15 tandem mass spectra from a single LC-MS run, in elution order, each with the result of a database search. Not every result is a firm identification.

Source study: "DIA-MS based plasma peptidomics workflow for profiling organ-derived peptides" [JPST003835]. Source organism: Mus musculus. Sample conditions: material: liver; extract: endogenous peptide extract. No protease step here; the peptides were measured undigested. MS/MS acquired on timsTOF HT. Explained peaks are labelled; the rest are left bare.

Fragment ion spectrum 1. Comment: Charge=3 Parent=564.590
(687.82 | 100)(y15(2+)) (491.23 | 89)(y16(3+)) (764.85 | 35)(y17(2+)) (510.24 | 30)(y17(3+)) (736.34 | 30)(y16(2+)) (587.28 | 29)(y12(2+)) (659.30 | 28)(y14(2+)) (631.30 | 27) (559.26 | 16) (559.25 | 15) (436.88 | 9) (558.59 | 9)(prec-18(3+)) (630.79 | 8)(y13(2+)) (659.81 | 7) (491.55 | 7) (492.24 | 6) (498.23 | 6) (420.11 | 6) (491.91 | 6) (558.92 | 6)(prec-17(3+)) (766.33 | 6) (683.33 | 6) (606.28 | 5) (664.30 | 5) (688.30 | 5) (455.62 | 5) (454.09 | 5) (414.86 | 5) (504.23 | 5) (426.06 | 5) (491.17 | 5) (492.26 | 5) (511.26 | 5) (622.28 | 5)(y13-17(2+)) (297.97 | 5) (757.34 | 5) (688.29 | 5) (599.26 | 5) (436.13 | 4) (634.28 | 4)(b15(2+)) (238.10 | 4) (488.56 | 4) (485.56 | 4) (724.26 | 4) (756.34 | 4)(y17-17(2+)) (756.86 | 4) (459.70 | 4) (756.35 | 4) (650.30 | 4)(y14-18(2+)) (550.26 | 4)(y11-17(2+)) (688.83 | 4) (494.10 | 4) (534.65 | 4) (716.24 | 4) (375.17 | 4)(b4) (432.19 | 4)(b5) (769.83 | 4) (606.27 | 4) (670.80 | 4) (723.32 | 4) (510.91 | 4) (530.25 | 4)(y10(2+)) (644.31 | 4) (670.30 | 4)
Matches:
* YGPGGSGGSGGYGGRSRY, very likely
Explained intensity: 60%
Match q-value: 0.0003
Order not shown by the fragments: S9-R15, S16-Y18

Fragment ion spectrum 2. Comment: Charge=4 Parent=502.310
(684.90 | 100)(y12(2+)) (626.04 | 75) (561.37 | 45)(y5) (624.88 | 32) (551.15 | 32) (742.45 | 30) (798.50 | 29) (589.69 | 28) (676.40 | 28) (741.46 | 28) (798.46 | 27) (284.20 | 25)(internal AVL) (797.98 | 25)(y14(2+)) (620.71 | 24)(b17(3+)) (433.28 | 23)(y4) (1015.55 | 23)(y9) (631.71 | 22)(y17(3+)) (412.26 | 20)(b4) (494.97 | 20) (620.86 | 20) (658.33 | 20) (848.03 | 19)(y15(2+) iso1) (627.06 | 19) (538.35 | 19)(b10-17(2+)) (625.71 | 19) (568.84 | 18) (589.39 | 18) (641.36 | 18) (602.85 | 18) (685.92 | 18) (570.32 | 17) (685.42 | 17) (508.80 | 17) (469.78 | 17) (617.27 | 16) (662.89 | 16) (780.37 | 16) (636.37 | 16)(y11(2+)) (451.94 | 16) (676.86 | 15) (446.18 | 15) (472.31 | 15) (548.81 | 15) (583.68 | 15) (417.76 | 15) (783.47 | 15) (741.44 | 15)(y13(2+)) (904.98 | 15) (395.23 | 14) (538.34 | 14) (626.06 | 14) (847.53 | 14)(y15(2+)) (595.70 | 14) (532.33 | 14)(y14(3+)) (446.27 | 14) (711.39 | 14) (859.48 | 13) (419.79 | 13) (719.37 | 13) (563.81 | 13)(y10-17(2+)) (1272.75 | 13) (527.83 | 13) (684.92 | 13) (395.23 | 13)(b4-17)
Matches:
* IQAVLLPKKTESHKAKSK, near certain
Explained intensity: 32%
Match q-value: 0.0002
Order not shown by the fragments: Q2-A3, T10-H13, A15-S17

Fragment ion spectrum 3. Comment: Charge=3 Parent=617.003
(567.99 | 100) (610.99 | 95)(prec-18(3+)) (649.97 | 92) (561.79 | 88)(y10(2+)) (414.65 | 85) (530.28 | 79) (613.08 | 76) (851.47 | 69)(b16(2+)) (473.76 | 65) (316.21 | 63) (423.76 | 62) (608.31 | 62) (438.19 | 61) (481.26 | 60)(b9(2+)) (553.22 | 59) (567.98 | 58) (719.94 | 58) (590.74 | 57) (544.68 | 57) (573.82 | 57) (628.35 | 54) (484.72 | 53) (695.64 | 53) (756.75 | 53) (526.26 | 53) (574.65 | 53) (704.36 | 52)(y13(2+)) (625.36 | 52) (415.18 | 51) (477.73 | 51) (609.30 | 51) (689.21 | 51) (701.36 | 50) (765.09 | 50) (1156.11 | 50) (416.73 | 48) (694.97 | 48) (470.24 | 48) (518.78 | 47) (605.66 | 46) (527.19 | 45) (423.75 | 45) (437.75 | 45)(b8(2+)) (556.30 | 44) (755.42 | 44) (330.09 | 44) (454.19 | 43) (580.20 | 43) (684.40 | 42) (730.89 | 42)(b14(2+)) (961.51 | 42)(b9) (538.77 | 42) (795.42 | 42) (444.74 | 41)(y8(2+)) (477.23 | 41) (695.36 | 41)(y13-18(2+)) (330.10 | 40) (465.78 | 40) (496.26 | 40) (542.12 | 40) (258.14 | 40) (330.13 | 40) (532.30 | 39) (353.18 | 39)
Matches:
* KGQKVGEFSGANKEKLE, very likely
Explained intensity: 17%
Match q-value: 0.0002
Order not shown by the fragments: K1-K4, V5-E7, G10-E14, K15-L16

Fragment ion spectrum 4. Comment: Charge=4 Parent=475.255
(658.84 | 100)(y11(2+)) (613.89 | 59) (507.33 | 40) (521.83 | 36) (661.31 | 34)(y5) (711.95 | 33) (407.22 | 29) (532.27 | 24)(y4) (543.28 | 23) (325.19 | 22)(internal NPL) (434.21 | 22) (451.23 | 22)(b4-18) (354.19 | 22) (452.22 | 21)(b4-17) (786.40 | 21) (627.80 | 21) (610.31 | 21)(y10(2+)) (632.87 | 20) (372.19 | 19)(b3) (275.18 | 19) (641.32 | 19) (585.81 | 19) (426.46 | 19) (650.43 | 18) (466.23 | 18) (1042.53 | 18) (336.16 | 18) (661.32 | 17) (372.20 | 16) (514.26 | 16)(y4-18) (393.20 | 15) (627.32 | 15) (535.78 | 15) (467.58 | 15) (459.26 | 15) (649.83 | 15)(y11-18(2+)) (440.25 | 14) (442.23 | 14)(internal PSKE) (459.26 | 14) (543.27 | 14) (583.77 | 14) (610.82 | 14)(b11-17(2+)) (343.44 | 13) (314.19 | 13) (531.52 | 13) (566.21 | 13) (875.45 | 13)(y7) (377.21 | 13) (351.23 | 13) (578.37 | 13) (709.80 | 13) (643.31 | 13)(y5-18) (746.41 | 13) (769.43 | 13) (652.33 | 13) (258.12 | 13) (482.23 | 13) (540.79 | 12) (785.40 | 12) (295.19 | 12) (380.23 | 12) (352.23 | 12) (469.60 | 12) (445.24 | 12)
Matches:
* EKNPLPSKETIEQEKQ, very likely
Explained intensity: 28%
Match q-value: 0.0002
Order not shown by the fragments: E1-N3, P4-L5, S7-E9, T10-I11, Q13-Q16

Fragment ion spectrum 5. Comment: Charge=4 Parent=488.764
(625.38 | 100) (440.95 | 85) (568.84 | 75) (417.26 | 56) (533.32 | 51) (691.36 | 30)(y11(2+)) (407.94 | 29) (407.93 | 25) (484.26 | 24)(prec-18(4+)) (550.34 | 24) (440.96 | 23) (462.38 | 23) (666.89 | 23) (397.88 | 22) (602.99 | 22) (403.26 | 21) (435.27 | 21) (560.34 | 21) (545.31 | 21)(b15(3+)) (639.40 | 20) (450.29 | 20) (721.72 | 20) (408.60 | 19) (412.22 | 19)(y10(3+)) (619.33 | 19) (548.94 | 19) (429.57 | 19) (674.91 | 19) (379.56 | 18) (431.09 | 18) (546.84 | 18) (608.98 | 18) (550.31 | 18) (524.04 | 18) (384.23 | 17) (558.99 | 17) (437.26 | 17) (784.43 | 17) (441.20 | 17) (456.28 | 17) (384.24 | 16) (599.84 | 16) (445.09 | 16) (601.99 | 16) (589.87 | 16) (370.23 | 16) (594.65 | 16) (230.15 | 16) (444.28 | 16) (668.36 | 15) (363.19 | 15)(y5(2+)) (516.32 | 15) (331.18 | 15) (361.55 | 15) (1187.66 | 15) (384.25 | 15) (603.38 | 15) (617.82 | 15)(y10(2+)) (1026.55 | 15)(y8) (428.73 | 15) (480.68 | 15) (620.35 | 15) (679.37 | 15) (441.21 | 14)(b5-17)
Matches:
* KSGNALFHASTLHRLYH, very likely
Explained intensity: 11%
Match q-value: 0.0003
Order not shown by the fragments: K1-L6, H8-A9, S10-L12, H13-L15, Y16-H17

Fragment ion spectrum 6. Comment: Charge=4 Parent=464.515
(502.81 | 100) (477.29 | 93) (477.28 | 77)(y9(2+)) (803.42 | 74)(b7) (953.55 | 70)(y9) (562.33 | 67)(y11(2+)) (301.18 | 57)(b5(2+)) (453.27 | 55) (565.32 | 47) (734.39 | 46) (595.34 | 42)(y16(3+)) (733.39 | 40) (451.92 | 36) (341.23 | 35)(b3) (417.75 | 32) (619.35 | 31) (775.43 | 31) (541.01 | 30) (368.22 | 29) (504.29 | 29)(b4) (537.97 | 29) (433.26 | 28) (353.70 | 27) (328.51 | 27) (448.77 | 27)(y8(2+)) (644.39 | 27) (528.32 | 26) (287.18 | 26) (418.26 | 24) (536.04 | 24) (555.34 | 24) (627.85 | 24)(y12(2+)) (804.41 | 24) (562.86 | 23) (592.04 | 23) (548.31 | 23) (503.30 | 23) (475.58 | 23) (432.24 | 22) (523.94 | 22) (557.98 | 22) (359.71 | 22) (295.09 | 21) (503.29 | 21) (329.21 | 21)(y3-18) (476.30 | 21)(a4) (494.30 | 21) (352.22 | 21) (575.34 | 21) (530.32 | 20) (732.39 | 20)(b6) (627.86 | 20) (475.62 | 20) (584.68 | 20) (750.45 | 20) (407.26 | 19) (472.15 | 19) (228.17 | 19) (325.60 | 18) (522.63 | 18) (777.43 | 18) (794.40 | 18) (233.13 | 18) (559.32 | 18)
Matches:
* ALRYPMAVGLNKGHKVT, near certain
Explained intensity: 28%
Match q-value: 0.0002
Order not shown by the fragments: L2-R3, L10-T17

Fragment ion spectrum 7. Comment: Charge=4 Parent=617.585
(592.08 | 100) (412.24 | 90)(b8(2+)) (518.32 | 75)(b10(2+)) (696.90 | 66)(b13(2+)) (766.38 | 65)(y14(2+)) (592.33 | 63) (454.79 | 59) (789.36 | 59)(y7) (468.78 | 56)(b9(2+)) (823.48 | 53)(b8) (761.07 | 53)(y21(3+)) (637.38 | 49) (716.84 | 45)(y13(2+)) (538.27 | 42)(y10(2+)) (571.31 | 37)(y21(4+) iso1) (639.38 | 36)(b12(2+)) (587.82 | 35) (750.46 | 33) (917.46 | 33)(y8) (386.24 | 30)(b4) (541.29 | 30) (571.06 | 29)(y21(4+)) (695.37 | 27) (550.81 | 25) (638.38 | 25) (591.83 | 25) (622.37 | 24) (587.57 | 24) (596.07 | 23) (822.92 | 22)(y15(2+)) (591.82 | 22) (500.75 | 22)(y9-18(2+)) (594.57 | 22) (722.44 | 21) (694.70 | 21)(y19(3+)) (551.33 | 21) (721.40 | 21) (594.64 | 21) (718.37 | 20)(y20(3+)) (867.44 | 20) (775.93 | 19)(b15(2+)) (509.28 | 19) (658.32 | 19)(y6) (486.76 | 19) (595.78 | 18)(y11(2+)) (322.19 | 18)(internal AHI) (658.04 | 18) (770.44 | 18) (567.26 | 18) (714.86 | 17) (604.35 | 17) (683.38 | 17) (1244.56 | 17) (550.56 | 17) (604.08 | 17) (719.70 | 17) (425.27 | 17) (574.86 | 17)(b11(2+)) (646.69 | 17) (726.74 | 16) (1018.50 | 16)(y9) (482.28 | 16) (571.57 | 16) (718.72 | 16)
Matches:
* SVKAKTAHIVLEDGTKMKGYSFG, near certain
Explained intensity: 49%
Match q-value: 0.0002
Order not shown by the fragments: S1-V2, K5-H8, K18-G23

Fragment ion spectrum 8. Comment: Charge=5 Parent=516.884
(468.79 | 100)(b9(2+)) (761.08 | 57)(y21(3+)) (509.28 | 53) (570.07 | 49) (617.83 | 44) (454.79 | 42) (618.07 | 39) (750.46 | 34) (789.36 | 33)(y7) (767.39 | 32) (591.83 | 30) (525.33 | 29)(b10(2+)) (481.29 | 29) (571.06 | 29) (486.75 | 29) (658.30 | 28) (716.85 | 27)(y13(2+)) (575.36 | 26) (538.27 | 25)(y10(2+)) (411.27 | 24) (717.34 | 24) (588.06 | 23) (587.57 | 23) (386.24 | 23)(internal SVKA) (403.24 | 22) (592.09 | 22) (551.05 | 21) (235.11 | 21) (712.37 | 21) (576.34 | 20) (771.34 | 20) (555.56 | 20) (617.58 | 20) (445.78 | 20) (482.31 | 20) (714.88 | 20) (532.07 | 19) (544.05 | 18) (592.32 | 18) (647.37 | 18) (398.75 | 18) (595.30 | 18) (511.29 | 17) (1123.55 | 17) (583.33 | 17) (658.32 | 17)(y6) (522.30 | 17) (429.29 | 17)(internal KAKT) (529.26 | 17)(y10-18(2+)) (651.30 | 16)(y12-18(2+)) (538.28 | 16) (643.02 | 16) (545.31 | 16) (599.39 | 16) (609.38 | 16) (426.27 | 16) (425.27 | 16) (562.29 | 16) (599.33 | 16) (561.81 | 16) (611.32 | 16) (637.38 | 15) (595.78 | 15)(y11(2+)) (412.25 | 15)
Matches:
* LSVKAKTAHIVLEDGTKMKGYSFG, very likely
Explained intensity: 24%
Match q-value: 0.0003
Order not shown by the fragments: L1-V3, K4-H9, L12-E13, G15-K17, K19-G24

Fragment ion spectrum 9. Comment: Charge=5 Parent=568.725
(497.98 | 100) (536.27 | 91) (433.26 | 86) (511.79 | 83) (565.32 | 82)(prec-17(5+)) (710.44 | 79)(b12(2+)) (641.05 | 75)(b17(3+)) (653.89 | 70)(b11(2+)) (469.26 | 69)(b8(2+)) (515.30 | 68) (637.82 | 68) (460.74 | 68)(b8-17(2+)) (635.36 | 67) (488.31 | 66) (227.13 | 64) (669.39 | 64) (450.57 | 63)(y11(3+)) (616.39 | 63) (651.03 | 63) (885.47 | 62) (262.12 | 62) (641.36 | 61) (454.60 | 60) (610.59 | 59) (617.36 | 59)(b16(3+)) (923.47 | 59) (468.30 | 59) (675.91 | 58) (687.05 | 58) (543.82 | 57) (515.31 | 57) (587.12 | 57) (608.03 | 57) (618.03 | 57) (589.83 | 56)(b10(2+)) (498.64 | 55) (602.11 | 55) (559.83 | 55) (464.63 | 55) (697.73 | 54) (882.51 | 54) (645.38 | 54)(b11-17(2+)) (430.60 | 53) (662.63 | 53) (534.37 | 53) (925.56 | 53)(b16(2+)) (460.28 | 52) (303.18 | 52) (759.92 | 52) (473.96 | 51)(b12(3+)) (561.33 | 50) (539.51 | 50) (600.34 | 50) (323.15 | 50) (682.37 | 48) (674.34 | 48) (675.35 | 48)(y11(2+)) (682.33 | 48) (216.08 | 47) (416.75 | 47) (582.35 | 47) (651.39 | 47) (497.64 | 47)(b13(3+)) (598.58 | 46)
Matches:
* ATRVRTHDLKKIAPYVAHNFNKLF, very likely
Explained intensity: 23%
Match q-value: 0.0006
Order not shown by the fragments: A1-D8, L9-K10, P14-V16, H18-F24

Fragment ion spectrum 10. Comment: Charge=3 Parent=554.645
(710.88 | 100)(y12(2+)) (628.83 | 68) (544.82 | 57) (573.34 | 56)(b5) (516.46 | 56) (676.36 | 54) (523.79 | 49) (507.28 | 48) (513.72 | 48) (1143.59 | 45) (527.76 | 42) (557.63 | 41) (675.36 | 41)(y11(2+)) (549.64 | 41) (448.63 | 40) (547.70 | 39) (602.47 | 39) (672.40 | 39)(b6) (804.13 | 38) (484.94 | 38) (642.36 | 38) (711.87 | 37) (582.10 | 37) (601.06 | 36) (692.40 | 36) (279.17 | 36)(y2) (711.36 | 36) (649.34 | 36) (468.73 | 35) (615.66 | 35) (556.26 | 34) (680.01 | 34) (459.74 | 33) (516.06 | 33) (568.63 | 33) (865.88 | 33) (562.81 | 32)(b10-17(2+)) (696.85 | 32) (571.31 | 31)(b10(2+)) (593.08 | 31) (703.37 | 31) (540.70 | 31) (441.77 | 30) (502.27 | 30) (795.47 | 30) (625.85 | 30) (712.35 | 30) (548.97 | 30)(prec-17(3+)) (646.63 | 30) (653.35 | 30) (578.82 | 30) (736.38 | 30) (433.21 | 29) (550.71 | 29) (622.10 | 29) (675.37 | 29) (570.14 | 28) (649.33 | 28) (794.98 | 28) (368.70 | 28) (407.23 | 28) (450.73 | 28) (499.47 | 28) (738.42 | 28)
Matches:
* KIAPYVAHNFNKLF, very likely
Explained intensity: 15%
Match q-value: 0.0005
Order not shown by the fragments: K1-I2, P4-Y5, A7-F10, N11-K12, L13-F14

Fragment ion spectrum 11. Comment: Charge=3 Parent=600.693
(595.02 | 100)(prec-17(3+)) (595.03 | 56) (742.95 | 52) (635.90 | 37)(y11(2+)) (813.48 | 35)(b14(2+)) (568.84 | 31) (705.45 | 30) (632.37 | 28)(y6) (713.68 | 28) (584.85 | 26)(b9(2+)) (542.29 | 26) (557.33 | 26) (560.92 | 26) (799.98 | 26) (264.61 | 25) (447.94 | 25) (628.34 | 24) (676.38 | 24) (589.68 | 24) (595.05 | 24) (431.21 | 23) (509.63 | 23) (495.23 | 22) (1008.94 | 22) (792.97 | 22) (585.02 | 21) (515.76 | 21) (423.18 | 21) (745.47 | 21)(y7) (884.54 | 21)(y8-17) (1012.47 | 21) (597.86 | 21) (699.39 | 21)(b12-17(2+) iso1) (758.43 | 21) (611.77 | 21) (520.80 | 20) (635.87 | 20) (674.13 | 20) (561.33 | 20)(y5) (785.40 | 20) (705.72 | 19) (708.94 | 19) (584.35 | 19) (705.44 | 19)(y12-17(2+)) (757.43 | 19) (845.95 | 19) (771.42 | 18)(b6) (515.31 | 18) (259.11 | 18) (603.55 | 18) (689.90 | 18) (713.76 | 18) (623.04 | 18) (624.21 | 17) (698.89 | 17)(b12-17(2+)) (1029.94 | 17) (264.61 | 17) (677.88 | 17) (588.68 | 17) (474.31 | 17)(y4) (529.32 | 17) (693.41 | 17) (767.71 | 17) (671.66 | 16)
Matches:
* [+42.0106]-SMLRLQKRLASSVLR, near certain
Explained intensity: 25%
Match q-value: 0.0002
Order not shown by the fragments: S1-R4, L5-Q6, K7-R8, S12-L14

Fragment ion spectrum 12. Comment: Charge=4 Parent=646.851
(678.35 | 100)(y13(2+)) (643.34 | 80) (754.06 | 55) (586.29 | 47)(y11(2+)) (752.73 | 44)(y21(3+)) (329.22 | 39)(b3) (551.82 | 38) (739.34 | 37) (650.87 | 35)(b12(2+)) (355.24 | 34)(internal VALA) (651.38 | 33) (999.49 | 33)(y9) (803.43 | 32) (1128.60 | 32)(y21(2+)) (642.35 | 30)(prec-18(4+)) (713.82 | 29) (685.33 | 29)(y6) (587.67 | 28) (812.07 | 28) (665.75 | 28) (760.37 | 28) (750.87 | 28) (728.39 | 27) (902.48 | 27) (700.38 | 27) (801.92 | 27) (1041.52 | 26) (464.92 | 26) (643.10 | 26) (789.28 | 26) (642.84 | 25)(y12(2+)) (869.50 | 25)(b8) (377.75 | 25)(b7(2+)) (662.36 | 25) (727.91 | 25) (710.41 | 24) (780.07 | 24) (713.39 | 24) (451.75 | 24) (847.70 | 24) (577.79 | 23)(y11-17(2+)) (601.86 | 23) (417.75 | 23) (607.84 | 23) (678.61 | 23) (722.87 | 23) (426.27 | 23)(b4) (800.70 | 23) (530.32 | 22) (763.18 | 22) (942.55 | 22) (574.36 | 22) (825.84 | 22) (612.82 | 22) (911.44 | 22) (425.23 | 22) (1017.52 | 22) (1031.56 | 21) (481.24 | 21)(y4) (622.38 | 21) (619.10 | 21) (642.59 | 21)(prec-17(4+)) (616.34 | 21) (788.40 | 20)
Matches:
* KTVPKTVDNFVALATGEKGFGYKN, very likely
Explained intensity: 32%
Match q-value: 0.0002
Order not shown by the fragments: K1-V3, K5-V7, N9-V11, A14-T15, G16-K18, G19-F20, G21-N24

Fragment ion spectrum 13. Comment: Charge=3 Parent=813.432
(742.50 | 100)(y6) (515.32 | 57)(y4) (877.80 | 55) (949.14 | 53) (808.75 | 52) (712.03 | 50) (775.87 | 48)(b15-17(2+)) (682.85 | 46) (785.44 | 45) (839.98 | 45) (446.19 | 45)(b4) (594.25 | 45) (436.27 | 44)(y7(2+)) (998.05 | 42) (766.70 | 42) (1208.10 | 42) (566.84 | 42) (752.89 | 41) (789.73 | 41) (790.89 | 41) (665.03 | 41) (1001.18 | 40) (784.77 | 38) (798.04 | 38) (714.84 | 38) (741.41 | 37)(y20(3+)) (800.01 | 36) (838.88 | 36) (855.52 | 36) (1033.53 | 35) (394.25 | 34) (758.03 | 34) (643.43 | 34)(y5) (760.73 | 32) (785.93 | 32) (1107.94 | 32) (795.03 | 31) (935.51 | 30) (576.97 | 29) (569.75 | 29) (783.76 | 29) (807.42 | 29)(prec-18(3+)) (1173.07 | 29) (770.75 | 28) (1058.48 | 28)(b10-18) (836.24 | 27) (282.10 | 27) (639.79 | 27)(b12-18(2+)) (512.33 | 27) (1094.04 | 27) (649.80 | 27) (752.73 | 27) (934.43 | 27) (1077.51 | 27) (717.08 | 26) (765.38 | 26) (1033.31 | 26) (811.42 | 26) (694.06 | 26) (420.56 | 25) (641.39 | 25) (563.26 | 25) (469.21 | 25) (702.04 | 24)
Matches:
* [+42.0106]-SSTQFNKGPSYGLSAEVKNRLL, toss-up

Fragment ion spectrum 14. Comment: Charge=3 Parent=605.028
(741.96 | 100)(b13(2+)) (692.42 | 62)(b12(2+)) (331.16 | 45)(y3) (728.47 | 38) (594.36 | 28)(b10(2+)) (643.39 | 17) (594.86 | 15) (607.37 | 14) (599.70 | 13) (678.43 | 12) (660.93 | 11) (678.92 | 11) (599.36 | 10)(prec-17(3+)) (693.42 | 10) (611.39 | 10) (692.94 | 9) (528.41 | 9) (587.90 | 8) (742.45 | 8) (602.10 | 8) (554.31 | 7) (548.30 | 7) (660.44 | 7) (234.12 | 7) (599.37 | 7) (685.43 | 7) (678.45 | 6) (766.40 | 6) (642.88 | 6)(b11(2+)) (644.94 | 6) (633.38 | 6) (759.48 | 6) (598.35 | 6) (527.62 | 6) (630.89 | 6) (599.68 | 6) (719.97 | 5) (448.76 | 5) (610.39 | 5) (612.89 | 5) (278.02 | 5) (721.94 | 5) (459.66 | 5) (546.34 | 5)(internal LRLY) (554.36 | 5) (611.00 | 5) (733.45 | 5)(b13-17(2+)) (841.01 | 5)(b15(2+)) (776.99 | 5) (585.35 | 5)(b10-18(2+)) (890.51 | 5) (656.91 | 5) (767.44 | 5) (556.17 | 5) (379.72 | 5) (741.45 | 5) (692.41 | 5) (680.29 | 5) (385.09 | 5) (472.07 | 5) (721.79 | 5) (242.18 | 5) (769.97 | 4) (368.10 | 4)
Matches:
* AVIKETLRLYPVVPTN, very likely
Explained intensity: 40%
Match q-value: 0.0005
Order not shown by the fragments: A1-Y10, P14-T15

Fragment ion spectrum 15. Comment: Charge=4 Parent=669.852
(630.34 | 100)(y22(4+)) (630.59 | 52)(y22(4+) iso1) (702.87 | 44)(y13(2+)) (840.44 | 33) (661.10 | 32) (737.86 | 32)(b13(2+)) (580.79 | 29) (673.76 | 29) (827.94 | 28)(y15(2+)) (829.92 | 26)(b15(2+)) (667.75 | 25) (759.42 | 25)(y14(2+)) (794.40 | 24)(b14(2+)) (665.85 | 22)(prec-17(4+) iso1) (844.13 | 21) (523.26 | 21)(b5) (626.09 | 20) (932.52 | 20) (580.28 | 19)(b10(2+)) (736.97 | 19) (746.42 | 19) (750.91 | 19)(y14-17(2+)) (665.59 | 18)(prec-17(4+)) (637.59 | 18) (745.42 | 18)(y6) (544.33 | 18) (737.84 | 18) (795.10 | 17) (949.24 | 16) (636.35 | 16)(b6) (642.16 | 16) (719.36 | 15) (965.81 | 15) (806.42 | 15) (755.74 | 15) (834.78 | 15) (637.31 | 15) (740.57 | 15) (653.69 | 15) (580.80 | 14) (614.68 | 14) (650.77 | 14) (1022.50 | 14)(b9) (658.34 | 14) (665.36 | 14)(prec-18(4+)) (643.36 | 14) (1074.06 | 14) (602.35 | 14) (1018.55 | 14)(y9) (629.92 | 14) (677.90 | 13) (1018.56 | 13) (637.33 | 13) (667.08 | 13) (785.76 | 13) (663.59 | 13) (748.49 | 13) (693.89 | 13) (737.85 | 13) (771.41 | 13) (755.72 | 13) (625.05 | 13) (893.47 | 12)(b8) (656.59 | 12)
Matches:
* SAHVQLAWEHISDLASSVLRAEKE, very likely
Explained intensity: 41%
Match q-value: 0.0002
Order not shown by the fragments: S1-A2, H3-Q5, A7-W8, S12-D13, S16-V18, L19-E24